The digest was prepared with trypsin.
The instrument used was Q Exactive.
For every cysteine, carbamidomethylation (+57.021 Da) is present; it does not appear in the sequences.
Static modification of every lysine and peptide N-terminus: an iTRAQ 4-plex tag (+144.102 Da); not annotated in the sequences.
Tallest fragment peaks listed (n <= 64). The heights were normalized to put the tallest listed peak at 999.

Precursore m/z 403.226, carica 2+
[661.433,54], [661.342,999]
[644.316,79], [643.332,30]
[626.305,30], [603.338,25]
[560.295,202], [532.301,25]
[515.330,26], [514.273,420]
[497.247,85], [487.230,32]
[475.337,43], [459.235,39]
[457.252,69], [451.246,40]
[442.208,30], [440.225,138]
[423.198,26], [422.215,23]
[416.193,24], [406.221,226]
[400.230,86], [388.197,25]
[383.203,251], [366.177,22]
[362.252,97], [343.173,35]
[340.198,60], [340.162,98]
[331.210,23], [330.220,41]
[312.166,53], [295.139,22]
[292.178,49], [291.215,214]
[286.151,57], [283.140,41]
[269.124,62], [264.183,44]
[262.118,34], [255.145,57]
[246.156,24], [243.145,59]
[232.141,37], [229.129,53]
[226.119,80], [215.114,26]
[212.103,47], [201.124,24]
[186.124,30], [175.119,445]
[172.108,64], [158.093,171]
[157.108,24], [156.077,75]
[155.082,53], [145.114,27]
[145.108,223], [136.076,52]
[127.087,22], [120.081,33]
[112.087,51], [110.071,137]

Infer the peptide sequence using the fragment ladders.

Precursor m/z 403.226 at 2+ works out to 804.437 Da neutral mass.

y-ion series, C-terminus onward, starting at 19.018 (water plus a proton):
y1 175.119: +156.101 = R
y2 246.156: +71.037 = A
y4 400.230: +154.074 = perhaps G + P (order unknown)
y5 457.252: +57.022 = G
y6 514.273: +57.021 = G
Whole peptide (MH+) minus the last y ion: 291.17 = F with the terminal +144.10

The b ladder begins at 1.007 (a proton) and is read from the N-terminus:
b1 292.178: +291.171 = F with the terminal +144.10
b? 406.221: +114.043 = tentatively N, or G + G
b? 560.295: +154.074 = perhaps G + P (order unknown)
Subtracting water and the last b ion from MH+: 227.14 = perhaps A + R, or L/I + N, or Q + V (order unknown)

So far the sequence reads FGG(154.074 Da)AR, with masses in place of the unread parts.

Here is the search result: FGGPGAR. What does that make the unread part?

154.074 = PG (calculated 154.074)
Its calculated mass is 804.436 Da, and the precursor gives 804.437.

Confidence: almost certain, 99%
Annotated peaks: 112.087 = imm. R-NH3 | 120.081 = imm. F | 127.087 = internal GP-CO | 145.108 = tag ion | 155.082 = internal GP | 157.108 = y1-H2O | 158.093 = y1-NH3 | 175.119 = y1 | 212.103 = internal GGP | 226.119 = internal PGA | 229.129 = y5++ | 246.156 = y2 | 264.183 = a1 | 269.124 = internal GGPG | 283.140 = internal GPGA | 286.151 = y3-NH3 | 292.178 = b1 | 383.203 = y4-NH3 | 400.230 = y4 | 406.221 = b3 | 440.225 = y5-NH3 | 457.252 = y5 | 497.247 = y6-NH3 | 514.273 = y6 | 532.301 = a5 | 560.295 = b5